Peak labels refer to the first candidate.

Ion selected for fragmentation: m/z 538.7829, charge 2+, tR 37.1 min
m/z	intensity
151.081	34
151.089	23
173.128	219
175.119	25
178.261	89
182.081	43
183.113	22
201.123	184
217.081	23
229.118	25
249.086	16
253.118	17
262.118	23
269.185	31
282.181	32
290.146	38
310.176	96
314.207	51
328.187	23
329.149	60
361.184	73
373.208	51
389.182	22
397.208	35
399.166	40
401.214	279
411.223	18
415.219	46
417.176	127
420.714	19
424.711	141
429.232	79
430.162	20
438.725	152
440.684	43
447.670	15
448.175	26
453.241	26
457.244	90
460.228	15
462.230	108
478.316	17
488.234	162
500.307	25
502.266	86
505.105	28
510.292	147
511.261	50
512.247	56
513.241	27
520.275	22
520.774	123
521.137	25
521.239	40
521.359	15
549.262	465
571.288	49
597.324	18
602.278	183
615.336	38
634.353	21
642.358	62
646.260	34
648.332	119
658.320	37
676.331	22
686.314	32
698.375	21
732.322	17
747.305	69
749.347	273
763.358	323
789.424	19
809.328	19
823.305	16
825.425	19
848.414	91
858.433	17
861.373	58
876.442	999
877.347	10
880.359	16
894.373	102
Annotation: a2 at 173.128 | y1 at 175.119 | b2-H2O at 183.113 | b2 at 201.123 | internal ID at 229.118 | y2 at 290.146 | b3 at 314.207 | internal VID at 328.187 | y3 at 361.184 | b4-H2O at 411.223 | internal IDVS at 415.219 | b4 at 429.232 | y8 2+ at 438.725 | y4 at 462.230 | b5-H2O at 510.292 | y5 at 549.262 | b6-H2O at 597.324 | b6 at 615.336 | y6 at 648.332 | b7-H2O at 698.375 | y7 at 763.358 | y8-H2O at 858.433 | y8 at 876.442
First choice: TVIDVSTADR (prob. 0.99)
Modified residues: none
Molecular formula: C44H77N13O18
Theoretical neutral mass: 1075.5510 Da
Precursor error: +0.3 ppm
Share of listed intensity explained: 50%
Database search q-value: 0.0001
Protein match: Gem-associated protein 4 (GEMIN4, P57678)
Precursor neutral mass: 1075.551 Da

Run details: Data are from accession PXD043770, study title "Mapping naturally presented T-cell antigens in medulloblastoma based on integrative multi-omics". The analysed material came from Homo sapiens. Immunopeptidomics atlas of medulloblastoma: HLA class I and class II peptides were immunoprecipitated from tumors of patients and sequenced by LC-MS/MS to find tumor-associated antigens, compared against a benign immunopeptidome database and integrated with transcriptomic and epigenetic data. Each tumor gives HLA class I and, for some, class II eluates, often with repeated injections. Measurement was carried out with no protease digestion. Instrument: Orbitrap Fusion Lumos, CID.